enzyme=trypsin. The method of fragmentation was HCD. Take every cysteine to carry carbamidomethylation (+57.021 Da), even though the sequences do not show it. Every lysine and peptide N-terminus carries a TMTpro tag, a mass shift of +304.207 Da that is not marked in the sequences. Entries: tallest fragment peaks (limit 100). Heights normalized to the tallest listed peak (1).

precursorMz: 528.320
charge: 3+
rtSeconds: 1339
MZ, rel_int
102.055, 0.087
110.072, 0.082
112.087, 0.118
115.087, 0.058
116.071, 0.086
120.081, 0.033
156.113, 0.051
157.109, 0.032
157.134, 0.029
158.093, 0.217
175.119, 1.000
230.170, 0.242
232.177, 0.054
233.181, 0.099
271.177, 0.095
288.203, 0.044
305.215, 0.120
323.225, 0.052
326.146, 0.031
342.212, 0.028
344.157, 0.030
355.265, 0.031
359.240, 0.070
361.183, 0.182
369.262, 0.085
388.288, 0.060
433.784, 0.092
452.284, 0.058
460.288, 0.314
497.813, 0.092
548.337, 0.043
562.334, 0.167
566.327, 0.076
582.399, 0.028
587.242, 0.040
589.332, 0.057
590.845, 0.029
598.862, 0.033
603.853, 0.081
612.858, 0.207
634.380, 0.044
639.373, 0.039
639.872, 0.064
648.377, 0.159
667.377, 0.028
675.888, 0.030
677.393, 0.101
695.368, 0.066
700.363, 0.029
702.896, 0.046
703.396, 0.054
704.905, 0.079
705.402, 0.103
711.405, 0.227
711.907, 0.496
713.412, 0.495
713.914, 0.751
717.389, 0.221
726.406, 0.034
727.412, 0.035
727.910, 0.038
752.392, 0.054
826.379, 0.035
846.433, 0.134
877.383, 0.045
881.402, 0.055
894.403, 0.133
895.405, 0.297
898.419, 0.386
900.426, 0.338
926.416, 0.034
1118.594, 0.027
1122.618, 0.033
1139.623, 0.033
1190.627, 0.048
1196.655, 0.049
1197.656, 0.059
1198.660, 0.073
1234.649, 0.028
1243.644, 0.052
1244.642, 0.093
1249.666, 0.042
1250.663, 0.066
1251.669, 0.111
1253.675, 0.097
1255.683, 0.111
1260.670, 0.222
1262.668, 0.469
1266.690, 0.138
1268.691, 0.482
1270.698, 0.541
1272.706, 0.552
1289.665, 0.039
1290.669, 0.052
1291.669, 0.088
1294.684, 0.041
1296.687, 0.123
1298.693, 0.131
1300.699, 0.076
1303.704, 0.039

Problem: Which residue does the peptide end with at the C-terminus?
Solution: That is arginine (R).

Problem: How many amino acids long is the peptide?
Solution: Residues: 8.

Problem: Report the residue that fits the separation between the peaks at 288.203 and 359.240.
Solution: Delta = 71.037; match: alanine (A) (residue mass 71.037).

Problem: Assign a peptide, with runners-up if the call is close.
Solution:
#1 KEQETALR (secure, 99%)

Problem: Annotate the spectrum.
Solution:
175.119 → y1
288.203 → y2
359.240 → y3
460.288 → y4
589.332 → y5
717.389 → y6
846.433 → y7
369.262 → b1^2
433.784 → b2^2
497.813 → b3^2
562.334 → b4^2
612.858 → b5^2
648.377 → b6^2
157.109 → y1-H2O
158.093 → y1-NH3
271.177 → y2-NH3
342.212 → y3-NH3
700.363 → y6-NH3
603.853 → b5-H2O^2
639.373 → b6-H2O^2
102.055 → Imm-E
112.087 → Imm-R-NH3
305.215 → intact tag

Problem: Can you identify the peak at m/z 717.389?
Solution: What appears at m/z 717.389 is y6, namely the last 6 residues (QETALR), charge 1+.